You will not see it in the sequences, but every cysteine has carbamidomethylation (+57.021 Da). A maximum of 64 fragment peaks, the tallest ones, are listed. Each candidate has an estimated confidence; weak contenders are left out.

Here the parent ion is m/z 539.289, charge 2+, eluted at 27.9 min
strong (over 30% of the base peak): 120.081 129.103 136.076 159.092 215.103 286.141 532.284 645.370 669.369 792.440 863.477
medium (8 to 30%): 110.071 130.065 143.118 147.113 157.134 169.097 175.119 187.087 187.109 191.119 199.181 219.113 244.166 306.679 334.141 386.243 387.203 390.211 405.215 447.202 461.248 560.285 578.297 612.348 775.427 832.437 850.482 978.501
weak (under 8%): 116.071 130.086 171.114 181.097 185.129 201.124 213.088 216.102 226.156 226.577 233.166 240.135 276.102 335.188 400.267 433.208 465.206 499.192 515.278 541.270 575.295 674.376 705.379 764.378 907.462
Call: VDAFIAASQR
Confidence in the match: 99%
Modified residues: none | Molecular formula: C47H76N14O15 | Bond coverage: 8 of 9 | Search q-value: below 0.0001 | Taxon: Arabidopsis thaliana | Neutral mass: 1076.563 Da
Peak identities:
175.119 → y1
390.211 → y3
461.248 → y4
532.284 → y5
645.370 → y6
792.440 → y7
863.477 → y8
978.501 → y9
215.103 → b2
286.141 → b3
433.208 → b4
187.109 → a2
405.215 → a4
157.134 → internal-IA-28
185.129 → internal-IA
191.119 → internal-AF-28
219.113 → internal-AF
334.141 → internal-DAF
120.081 → F immonium

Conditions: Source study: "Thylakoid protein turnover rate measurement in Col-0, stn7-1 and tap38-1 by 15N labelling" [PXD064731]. The sample was sourced from Arabidopsis thaliana. Experimental condition: strain: Col-0; genotype: wild type; treatment: 15N metabolic labelling. Digestion protease: trypsin. The fragmentation method was HCD, and the measurements were made on Orbitrap Exploris 240.